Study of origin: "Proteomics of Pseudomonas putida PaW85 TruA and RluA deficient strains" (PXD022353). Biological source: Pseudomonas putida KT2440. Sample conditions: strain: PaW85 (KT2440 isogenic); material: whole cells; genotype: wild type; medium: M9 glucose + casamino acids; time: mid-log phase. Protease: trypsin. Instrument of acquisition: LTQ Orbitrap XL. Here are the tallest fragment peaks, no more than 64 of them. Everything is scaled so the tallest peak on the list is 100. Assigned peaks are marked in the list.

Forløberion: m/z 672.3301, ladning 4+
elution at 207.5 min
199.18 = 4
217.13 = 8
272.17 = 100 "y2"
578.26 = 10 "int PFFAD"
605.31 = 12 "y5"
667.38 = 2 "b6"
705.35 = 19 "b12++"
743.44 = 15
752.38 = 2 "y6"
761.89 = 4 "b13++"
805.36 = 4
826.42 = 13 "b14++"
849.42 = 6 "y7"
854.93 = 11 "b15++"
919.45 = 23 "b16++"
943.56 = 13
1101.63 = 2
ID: RPTAQLLMTMHELEGEPFFADPR, probability 45% / RPTAQLLMTMHEIEGEPFFADPR, probability 45%
Neutral mass: 2685.291 Da